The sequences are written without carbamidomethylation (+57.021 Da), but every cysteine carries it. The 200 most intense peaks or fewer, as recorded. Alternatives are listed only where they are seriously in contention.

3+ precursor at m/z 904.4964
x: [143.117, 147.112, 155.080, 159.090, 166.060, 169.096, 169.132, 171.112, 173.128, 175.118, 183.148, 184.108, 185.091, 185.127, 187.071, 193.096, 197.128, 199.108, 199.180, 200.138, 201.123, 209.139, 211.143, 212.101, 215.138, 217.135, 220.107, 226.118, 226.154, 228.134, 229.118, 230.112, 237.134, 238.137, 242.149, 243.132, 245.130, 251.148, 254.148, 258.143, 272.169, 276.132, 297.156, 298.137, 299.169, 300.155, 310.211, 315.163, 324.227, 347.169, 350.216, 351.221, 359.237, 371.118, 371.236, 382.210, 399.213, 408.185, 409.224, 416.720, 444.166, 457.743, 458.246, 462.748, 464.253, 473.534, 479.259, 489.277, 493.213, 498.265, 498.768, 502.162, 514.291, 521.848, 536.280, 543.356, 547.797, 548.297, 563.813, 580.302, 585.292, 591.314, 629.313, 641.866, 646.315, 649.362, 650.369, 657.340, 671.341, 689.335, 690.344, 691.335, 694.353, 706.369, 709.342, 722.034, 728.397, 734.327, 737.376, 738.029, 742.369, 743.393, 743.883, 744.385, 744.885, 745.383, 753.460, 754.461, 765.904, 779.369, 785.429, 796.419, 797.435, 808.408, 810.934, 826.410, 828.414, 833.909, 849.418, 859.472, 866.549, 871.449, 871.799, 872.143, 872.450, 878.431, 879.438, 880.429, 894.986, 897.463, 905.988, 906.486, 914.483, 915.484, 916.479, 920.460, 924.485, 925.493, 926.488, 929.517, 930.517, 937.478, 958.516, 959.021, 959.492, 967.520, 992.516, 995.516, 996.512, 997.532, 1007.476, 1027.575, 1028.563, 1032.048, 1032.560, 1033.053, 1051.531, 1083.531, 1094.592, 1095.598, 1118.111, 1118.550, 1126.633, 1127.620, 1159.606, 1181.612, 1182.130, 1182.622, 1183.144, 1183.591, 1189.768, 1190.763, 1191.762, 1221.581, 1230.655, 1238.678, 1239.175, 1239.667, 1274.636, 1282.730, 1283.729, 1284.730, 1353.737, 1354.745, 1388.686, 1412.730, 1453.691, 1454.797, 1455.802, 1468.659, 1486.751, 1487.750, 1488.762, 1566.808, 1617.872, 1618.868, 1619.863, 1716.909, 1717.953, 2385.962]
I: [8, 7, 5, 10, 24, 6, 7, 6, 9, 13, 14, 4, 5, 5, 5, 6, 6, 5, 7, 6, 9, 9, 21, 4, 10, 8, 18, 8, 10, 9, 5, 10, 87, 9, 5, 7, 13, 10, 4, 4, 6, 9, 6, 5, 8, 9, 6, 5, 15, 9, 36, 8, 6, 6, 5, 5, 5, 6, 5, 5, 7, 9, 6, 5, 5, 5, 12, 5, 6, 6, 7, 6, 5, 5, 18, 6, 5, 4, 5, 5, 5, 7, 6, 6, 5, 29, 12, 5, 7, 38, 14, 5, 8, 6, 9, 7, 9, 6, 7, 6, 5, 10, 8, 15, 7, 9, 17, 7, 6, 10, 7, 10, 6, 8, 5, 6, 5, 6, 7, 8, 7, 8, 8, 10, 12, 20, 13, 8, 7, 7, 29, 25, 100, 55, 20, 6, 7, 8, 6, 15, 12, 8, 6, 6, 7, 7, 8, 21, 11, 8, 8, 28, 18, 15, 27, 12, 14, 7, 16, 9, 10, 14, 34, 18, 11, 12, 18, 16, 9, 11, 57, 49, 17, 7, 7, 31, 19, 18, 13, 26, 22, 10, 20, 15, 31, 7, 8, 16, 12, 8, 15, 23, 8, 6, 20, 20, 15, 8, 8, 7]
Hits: {"VHLEGIFQAVYTAGVVLPKPVGTCR": "99%"}
Elemental formula: C124H199N33O33S
Calculated mass: 2710.4629 Da
Error: +1.7 ppm
Bonds covered: 20 of 24
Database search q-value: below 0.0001
Protein: Glycylpeptide N-tetradecanoyltransferase 1 (NMT1, P30419)
Position in protein: 271-295
Taxon: Homo sapiens
Precursor neutral mass: 2710.467 Da
Fragment annotation:
y1	175.118
a2	209.139
internal-TAG-H2O	212.101
internal-AGV	228.134
internal-TAG	230.112
b2	237.134
b2+i	238.137
internal-PVG	254.148
internal-VGT	258.143
internal-QAV	299.169
internal-LEG	300.155
internal-VLP	310.211
internal-FQA	347.169
b3	350.216
b3+i	351.221
y7²⁺	409.224
y8²⁺	457.743
y8²⁺+i	458.246
b8²⁺	462.748
b4	479.259
y4	493.213
b9²⁺	498.265
b9²⁺+i	498.768
y9²⁺	514.291
b5	536.280
b10²⁺	547.797
b10²⁺+i	548.297
y10²⁺	563.813
y12²⁺	641.866
b6	649.362
b6+i	650.369
b12-NH3²⁺	671.341
y6	689.335
y6+i	690.344
b13-H2O²⁺	706.369
b14²⁺	743.883
b7	796.419
y8-NH3	897.463
y8	914.483
y8+i	915.484
b8	924.485
b8+i	925.493
y18²⁺	958.516
y18²⁺+i	959.021
b9	995.516
b9+i	996.512
y9	1027.575
y19²⁺	1032.048
b10	1094.592
b10+i	1095.598
y10	1126.633
y22²⁺	1181.612
y12	1282.730
y12+i	1283.729
y12+2i	1284.730
y13	1353.737
y13+i	1354.745
b13-NH3	1412.730
y14	1454.797
y14+i	1455.802
b14	1486.751
b14+i	1487.750
b14+2i	1488.762
y15	1617.872
y15+i	1618.868
y15+2i	1619.863
y16	1716.909

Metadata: The analysed material came from Homo sapiens. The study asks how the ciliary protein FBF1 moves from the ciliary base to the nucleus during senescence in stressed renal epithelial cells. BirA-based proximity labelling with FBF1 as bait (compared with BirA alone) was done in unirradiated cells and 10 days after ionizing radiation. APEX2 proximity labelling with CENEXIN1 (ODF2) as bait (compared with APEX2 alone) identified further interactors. Sample conditions: strain: RPTEC/TERT1; material: renal proximal tubular epithelial cells; genotype: APEX2 only; extract: streptavidin enrichment of biotinylated proteins. The peptides result from digestion with trypsin. The spectra were recorded on Q Exactive.